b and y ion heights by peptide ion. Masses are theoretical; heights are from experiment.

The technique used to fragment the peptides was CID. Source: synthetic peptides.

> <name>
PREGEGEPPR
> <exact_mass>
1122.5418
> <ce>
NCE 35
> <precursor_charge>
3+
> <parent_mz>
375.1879
m/z        rel_int    annotation
175.1190   0.04       y1
185.1159   0.17       y3^2
220.6162   0.01       b4^2
254.1611   0.09       b2
272.1717   0.06       y2
278.1479   0.01       y5^2
285.1375   0.11       b5^2
313.6483   0.05       b6^2
342.6692   0.02       y6^2
369.2245   1.00       y3
383.2037   0.01       b3
426.6960   0.02       b8^2
440.2252   0.03       b4
498.2671   0.02       y4
513.7518   0.05       y9^2
555.2885   0.04       y5
569.2678   0.12       b5
626.2892   0.05       b6
755.3318   0.06       b7

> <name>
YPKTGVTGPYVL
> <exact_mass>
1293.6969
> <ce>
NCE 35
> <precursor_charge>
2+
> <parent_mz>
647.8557
m/z        rel_int    annotation
231.1703   0.03       y2
261.1234   0.04       b2
389.2183   0.13       b3
451.2425   0.04       b9^2
490.2660   0.07       b4
491.2864   0.09       y4
532.7742   0.27       b10^2
547.2875   0.03       b5
548.3079   0.08       y5
566.3240   0.24       y11^2
582.3084   1.00       b11^2
747.4036   0.20       b7
748.4240   0.08       y7
804.4250   0.12       b8
805.4454   0.07       y8
901.4778   0.04       b9
906.4931   0.13       y9
1034.5880  0.08       y10
1064.5411  0.24       b10
1131.6409  0.01       y11
1163.6095  0.03       b11

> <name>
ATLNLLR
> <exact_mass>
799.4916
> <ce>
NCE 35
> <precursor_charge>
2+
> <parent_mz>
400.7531
m/z        rel_int    annotation
173.0921   0.28       b2
175.1190   0.17       y1
286.1761   0.02       b3
288.2030   0.25       y2
314.7107   0.29       y5^2
365.2345   0.14       y6^2
513.3031   0.08       b5
515.3300   0.50       y4
626.3872   0.06       b6
628.4141   1.00       y5
729.4617   0.02       y6

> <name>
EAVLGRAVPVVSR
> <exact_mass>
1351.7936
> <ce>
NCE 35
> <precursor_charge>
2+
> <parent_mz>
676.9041
m/z        rel_int    annotation
201.0870   0.02       b2
262.1510   0.05       y2
300.1554   0.05       b3
361.2194   0.03       y3
442.2773   0.03       y8^2
447.2638   0.03       b9^2
470.2609   0.05       b5
496.7980   0.03       b10^2
527.3300   0.03       y10^2
546.3322   0.03       b11^2
557.3406   0.44       y5
576.8642   0.05       y11^2
589.8482   0.02       b12^2
612.3828   1.00       y12^2
626.3621   0.15       b6
656.4090   0.20       y6
697.3992   0.05       b7
727.4461   0.33       y7
796.4676   0.34       b8
992.5887   0.18       b10
1091.6571  0.16       b11
1178.6892  0.18       b12

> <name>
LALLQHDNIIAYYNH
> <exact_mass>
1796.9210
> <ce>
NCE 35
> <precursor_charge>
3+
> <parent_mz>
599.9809
m/z        rel_int    annotation
185.1284   0.03       b2
270.1197   0.05       y2
298.2125   0.03       b3
334.1454   0.03       y5^2
390.6874   0.22       y6^2
411.2966   0.01       b4
433.1830   0.12       y3
453.2456   0.15       b8^2
509.7876   0.98       b9^2
561.7643   0.02       y9^2
566.3297   0.64       b10^2
630.2938   0.03       y10^2
667.2834   1.00       y5
683.3799   0.08       b12^2
694.3231   0.03       y11^2
750.8651   0.14       y12^2
764.9116   0.01       b13^2
780.3675   0.42       y6
791.4410   0.01       b7
807.4072   0.49       y13^2
842.9257   0.04       y14^2
893.4516   0.01       y7
905.4839   0.13       b8
1018.5680  0.40       b9
1131.6521  0.02       b10

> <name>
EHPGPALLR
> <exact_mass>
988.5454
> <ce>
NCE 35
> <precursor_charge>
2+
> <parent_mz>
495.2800
m/z        rel_int    annotation
267.1088   0.26       b2
295.1401   0.03       b6^2
362.2292   0.08       y7^2
364.1616   0.01       b3
401.2871   0.01       y3
421.1830   0.02       b4
430.7587   0.04       y8^2
472.3242   0.02       y4
569.3770   0.03       y5
626.3984   0.03       y6
723.4512   1.00       y7

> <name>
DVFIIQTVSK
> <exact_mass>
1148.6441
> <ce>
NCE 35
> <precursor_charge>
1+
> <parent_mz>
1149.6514
m/z        rel_int    annotation
362.1711   0.47       b3
434.2609   0.32       y4
475.2551   1.00       b4
562.3195   0.50       y5
588.3392   0.68       b5
675.4036   0.66       y6
716.3978   0.16       b6
788.4876   0.25       y7
817.4454   0.60       b7
916.5139   0.19       b8
935.5560   0.39       y8
1003.5459  0.17       b9
1034.6245  0.50       y9

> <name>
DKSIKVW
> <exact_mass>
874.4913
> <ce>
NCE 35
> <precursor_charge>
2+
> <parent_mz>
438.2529
m/z        rel_int    annotation
205.0972   0.82       y1
244.1292   0.25       b2
304.1656   0.20       y2
331.1612   0.09       b3
336.2080   0.09       b6^2
380.7394   1.00       y6^2
432.2605   0.58       y3
444.2453   0.03       b4
545.3446   0.29       y4
572.3402   0.21       b5
632.3766   0.97       y5
671.4086   0.58       b6

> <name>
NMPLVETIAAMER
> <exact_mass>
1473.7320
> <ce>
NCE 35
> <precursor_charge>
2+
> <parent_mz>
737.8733
m/z        rel_int    annotation
246.0907   0.03       b2
304.1616   0.02       y2
435.2020   0.05       y3
506.2391   0.12       y4
555.2960   0.05       b5
577.2762   0.10       y5
615.3315   1.00       y11^2
680.8518   0.03       y12^2
684.3385   0.04       b6
690.3604   0.04       y6
785.3862   0.02       b7
791.4080   0.06       y7
898.4703   0.05       b8
920.4506   0.14       y8
969.5074   0.06       b9
1019.5190  0.06       y9
1040.5444  0.03       b10
1132.6030  0.01       y10
1171.5850  0.02       b11
1229.6559  0.32       y11

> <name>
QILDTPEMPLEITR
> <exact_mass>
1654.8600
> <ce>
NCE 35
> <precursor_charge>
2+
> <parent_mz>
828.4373
m/z        rel_int    annotation
276.1666   0.05       y2
355.2340   0.02       b3
389.2507   0.05       y3
470.2609   0.06       b4
518.2933   0.04       y4
543.2866   0.07       y9^2
571.3086   0.14       b5
593.8105   0.05       y10^2
631.3774   0.05       y5
651.3239   0.02       y11^2
668.3614   0.02       b6
707.8660   0.05       y12^2
728.4301   0.35       y6
764.4080   0.07       y13^2
797.4039   0.14       b7
859.4706   0.11       y7
928.4445   0.05       b8
988.5132   0.04       y8
1025.4972  0.01       b9
1085.5659  1.00       y9
1138.5813  0.02       b10
1186.6136  0.19       y10
1267.6239  0.02       b11
1301.6406  0.14       y11
1380.7079  0.05       b12
1414.7246  0.14       y12
1481.7556  0.02       b13
1527.8087  0.02       y13

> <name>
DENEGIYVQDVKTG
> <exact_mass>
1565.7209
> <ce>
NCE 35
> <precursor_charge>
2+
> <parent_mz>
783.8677
m/z        rel_int    annotation
245.0768   0.02       b2
305.1819   0.31       y3
359.1198   0.02       b3
404.2504   0.15       y4
455.2375   0.01       y8^2
488.1623   0.11       b4
511.7795   0.01       y9^2
519.2773   0.25       y5
545.1838   0.07       b5
604.8115   0.13       y11^2
647.3359   0.44       y6
658.2679   0.45       b6
661.8329   0.24       y12^2
695.8279   0.06       b12^2
726.3542   0.14       y13^2
746.4043   0.66       y7
821.3312   0.18       b7
909.4677   1.00       y8
920.3996   0.31       b8
1022.5517  0.08       y9
1048.4581  0.19       b9
1079.5731  0.34       y10
1163.4851  0.16       b10
1208.6157  0.07       y11
1262.5536  0.70       b11
1322.6587  0.03       y12
1390.6486  0.17       b12

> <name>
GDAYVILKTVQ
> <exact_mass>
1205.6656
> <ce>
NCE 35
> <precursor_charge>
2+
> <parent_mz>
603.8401
m/z        rel_int    annotation
244.0928   0.03       b3
246.1448   0.03       y2
347.1925   0.05       y3
351.2314   0.01       y6^2
407.1561   0.08       b4
430.7475   0.02       b8^2
475.2875   0.42       y4
481.2713   0.02       b9^2
482.2973   0.02       y8^2
506.2245   0.39       b5
517.8159   0.02       y9^2
530.8055   0.50       b10^2
575.3293   0.04       y10^2
588.3715   0.29       y5
619.3086   0.23       b6
701.4556   0.53       y6
732.3926   0.53       b7
800.5240   0.25       y7
860.4876   0.17       b8
961.5353   0.14       b9
963.5873   0.08       y8
1060.6038  1.00       b10

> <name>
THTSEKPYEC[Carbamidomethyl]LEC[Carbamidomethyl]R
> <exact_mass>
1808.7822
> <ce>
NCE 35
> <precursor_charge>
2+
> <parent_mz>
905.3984
m/z        rel_int    annotation
335.1496   0.05       y2
340.1616   0.06       b3
427.1936   0.02       b4
464.1922   0.01       y3
556.2361   0.12       b5
577.2762   0.02       y4
627.7839   0.04       y9^2
684.3311   0.19       b6
735.8212   0.02       y11^2
737.3069   0.09       y5
738.3272   0.02       b12^2
781.3839   0.01       b7
786.3451   0.20       y12^2
818.3425   0.04       b13^2
854.8745   0.07       y13^2
866.3495   0.05       y6
944.4472   0.01       b8
1029.4128  0.03       y7
1073.4899  0.04       b9
1126.4656  1.00       y8
1233.5205  0.02       b10
1254.5605  0.20       y9
1346.6045  0.02       b11
1383.6031  0.05       y10
1470.6351  0.14       y11
1475.6471  0.08       b12
1571.6829  0.10       y12